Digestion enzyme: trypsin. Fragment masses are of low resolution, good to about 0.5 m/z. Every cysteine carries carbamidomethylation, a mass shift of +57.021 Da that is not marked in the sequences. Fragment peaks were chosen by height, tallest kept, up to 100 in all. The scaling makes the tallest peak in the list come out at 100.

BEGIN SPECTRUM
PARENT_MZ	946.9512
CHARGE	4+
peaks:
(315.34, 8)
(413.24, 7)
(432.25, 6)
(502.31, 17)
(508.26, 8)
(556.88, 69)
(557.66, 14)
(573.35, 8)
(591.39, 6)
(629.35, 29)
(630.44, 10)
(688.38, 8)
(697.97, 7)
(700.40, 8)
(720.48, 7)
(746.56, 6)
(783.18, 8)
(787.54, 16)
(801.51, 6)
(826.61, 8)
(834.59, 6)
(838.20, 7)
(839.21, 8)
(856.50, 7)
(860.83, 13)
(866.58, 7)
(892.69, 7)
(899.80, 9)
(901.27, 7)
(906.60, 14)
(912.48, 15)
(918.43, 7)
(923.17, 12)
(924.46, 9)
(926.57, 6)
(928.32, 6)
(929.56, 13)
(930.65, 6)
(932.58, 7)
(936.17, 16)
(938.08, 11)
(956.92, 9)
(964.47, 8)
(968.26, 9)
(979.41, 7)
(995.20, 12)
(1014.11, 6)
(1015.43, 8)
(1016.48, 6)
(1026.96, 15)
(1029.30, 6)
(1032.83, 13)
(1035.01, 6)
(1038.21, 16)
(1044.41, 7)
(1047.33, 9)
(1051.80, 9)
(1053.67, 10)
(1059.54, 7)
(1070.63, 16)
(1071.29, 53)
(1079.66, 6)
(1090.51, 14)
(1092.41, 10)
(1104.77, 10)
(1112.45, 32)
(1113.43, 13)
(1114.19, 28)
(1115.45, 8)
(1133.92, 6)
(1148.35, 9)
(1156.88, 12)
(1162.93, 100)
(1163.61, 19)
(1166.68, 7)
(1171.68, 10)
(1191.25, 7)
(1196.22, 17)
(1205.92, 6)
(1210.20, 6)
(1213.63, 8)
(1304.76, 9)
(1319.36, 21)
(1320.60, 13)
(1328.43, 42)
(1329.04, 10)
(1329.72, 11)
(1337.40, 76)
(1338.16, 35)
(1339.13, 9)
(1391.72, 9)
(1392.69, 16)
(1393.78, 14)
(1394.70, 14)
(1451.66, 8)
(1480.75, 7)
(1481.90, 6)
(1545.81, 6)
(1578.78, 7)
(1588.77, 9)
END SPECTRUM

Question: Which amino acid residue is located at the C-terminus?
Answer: Arginine, written R.

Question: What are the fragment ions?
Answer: y5 629.35; y5²⁺ 315.34; y6 700.40; y7 787.54; y9 1015.43; y9²⁺ 508.26; y10 1112.45; y10²⁺ 556.88; y11 1213.63; y18²⁺ 1038.21; y22³⁺ 860.83; y24³⁺ 923.17; y26³⁺ 995.20; y27³⁺ 1032.83; y28³⁺ 1070.63; y30³⁺ 1162.93; b23²⁺ 1337.40; b24³⁺ 924.46; b28²⁺ 1578.78; b10-NH3 1059.54; b14-H2O 1545.81; b23-H2O²⁺ 1328.43; y5+i 630.44; y9+i 1016.48; y10+i 1113.43

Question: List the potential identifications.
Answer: EAVFENLDTGEKETFTYSM(+15.99)LHLTPPMSAPDELR
Match confidence: 99%

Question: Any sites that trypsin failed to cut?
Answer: It contains 1, located after K12.

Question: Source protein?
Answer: Sulfide:quinone oxidoreductase, mitochondrial (CGI_10002617, K1QTY5), residues 265 to 297 (not unique: other genes encoding it, 2).

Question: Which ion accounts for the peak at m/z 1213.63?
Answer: The ion at m/z 1213.63 is y11, corresponding to the last 11 residues (TPPMSAPDELR), charge 1+.

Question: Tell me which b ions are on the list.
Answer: b23, b24 and b28.